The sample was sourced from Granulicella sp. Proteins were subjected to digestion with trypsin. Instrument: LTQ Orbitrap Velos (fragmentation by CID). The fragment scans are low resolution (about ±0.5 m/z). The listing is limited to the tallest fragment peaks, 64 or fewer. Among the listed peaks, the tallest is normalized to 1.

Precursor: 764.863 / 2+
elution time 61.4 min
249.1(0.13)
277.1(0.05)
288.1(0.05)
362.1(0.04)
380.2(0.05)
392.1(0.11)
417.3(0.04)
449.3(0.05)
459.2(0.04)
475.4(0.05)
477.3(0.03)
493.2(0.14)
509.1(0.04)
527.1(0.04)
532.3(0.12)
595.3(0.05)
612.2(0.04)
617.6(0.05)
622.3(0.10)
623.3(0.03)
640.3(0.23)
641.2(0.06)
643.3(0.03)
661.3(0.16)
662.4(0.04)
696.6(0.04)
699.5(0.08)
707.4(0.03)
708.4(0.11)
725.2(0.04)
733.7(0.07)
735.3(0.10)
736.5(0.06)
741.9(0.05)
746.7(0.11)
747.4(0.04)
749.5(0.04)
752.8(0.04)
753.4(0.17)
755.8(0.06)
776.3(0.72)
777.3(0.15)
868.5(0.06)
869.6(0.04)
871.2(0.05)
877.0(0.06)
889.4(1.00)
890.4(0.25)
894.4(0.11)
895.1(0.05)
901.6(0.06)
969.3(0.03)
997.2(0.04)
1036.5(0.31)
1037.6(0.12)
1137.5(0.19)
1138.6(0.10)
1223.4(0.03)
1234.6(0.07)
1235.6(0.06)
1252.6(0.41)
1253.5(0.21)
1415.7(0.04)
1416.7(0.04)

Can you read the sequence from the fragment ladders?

The neutral mass is 1527.711 Da for the 2+ precursor at m/z 764.863.

y series, read from the C-terminus, beginning at water plus a proton (19.018):
y2 288.1: +269.1 = a gap (could be L/I + R, in either order)
y3 417.3: +129.2 = E
y4 532.3: +115.0 = D
y5 661.3: +129.0 = E
y6 776.3: +115.0 = D
y7 889.4: +113.1 = L/I
y8 1036.5: +147.1 = F
y9 1137.5: +101.0 = T
y10 1252.6: +115.1 = D
y11 1415.7: +163.1 = Y
MH+ - last y ion: 113.0 = L/I

Reading from the N-terminal end, the b series starts at a proton (1.007):
b2 277.1: +276.1 = a gap (could be E + F, or E + M(+15.99), or L/I + Y, in either order)
b3 392.1: +115.0 = D
b4 493.2: +101.1 = T
b5 640.3: +147.1 = F
b6 753.4: +113.1 = L/I
b7 868.5: +115.1 = D

Result: LYDTFLDEDE[269.1 Da], incomplete where a mass is shown. Mass does not tell L from I, so L stands for either.

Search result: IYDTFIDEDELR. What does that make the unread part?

- LR: calculated 269.185, observed 269.1
Peptide mass: 1527.709 Da (calculated).

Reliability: 0.99
Peak assignments: y7 (889.4), y6 (776.3), y10 (1252.6), y8 (1036.5), y7 13C (890.4), b5 (640.3), y10 13C (1253.5), y9 (1137.5), b6 (753.4), y5 (661.3), y6 13C (777.3), b4 (493.2), a2 (249.1), y8 13C (1037.6), y4 (532.3), y11^2 (708.4), b3 (392.1), b5-H2O (622.3), y9 13C (1138.6), b6-H2O (735.3), y10-H2O (1234.6), b7 (868.5), precursor-H2O^2 (755.8), b5 13C (641.2), y2 (288.1), b2 (277.1), y3 (417.3), y11 13C (1416.7), y11 (1415.7), y5 13C (662.4), b5-H2O 13C (623.3), y5-H2O (643.3), b10-H2O (1223.4)